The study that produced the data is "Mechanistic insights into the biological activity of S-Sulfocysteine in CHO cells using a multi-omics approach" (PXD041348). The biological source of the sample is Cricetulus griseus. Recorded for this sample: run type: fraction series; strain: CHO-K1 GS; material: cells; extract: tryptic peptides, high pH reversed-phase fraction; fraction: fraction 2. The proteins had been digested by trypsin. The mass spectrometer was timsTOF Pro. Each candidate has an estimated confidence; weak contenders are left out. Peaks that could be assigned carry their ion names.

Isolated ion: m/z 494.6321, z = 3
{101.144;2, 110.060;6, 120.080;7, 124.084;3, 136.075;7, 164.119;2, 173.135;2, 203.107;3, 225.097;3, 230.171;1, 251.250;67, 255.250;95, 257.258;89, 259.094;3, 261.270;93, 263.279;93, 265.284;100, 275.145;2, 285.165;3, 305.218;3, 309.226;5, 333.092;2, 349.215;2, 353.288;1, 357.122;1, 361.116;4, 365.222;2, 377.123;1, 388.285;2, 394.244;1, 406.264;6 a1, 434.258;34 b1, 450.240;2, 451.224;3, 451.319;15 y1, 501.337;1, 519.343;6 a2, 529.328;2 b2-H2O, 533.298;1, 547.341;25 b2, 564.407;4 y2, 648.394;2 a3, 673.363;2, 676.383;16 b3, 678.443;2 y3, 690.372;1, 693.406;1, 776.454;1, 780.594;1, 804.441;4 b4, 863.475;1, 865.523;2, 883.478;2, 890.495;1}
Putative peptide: (tmtpro)-ELEQNIK(tmtpro) [98%]
Modifications: a TMTpro tag on the N-terminus and a TMTpro tag on K7; Theoretical neutral mass: 1480.8746 Da; Measured neutral mass: 1480.874 Da